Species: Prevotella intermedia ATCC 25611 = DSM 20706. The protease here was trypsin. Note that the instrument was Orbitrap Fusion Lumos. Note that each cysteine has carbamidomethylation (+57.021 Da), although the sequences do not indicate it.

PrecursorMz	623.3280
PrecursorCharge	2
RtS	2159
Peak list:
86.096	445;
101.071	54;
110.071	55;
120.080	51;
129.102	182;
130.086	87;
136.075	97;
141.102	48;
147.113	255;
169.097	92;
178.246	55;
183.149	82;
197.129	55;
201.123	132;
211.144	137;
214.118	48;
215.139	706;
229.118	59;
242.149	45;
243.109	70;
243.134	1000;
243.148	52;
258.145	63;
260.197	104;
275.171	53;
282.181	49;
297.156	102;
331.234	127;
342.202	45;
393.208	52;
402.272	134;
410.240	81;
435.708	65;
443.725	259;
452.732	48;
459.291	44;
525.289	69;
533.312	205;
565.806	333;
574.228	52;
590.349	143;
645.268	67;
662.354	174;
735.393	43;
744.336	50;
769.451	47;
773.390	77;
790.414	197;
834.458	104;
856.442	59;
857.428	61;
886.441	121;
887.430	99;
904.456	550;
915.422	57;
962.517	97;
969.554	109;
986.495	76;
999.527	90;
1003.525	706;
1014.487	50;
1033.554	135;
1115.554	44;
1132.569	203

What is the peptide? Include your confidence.
IEVNQEMAALK 99%

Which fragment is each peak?
86.096 [imm L/I]; 101.071 [imm Q]; 129.102 [y1-H2O]; 130.086 [y1-NH3]; 147.113 [y1]; 201.123 [internal EV-CO]; 214.118 [internal VN]; 215.139 [a2]; 229.118 [internal EV]; 243.109 [internal NQ]; 243.134 [b2]; 260.197 [y2]; 331.234 [y3]; 342.202 [b3]; 402.272 [y4]; 443.725 [y8-H2O(2+)]; 452.732 [y8(2+)]; 533.312 [y5]; 662.354 [y6]; 773.390 [y7-NH3]; 790.414 [y7]; 886.441 [y8-H2O]; 887.430 [y8-NH3]; 904.456 [y8]; 915.422 [b8]; 986.495 [y9-NH3]; 1003.525 [y9]; 1132.569 [y10]

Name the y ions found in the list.
y1, y2, y3, y4, y5, y6, y7, y8, y9 and y10.

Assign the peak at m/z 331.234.
m/z 331.234, ion y3, the last 3 residues (ALK), charge 1+.

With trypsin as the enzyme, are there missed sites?
There are none.

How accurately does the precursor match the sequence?
The calculated value is m/z 623.3290, and the resulting error is -1.6 ppm.